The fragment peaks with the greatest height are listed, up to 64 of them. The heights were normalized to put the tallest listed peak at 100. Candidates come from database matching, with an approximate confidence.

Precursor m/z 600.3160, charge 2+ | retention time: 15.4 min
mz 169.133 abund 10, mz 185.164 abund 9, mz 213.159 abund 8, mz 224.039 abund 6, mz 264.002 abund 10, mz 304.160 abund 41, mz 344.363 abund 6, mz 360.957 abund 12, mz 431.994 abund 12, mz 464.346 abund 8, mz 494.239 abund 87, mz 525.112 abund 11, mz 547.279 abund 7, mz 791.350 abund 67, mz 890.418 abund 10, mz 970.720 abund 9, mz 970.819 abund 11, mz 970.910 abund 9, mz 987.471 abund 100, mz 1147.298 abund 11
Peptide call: IVPVEDKDER (secure)
Precursor error: -1.6 ppm; Backbone bonds with an ion: 5 of 9; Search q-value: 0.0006; From protein: Ribosomal protein L5 (SS50377_19211, V6LLC9); Protein positions: 128-137; Measured neutral mass: 1198.617 Da
Labelled peaks:
mz 169.133 abund 10 = ?, mz 185.164 abund 9 = a2, mz 213.159 abund 8 = b2, mz 224.039 abund 6 = ?, mz 264.002 abund 10 = ?, mz 304.160 abund 41 = y2, mz 344.363 abund 6 = ?, mz 360.957 abund 12 = ?, mz 431.994 abund 12 = ?, mz 464.346 abund 8 = ?, mz 494.239 abund 87 = y8++, mz 525.112 abund 11 = ?, mz 547.279 abund 7 = y4, mz 791.350 abund 67 = y6, mz 890.418 abund 10 = y7, mz 970.720 abund 9 = ?, mz 970.819 abund 11 = ?, mz 970.910 abund 9 = ?, mz 987.471 abund 100 = y8, mz 1147.298 abund 11 = ?

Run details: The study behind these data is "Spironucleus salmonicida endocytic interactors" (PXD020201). The sample was obtained from Spironucleus salmonicida. Protein cleavage by trypsin. Spectra from Orbitrap Fusion Lumos.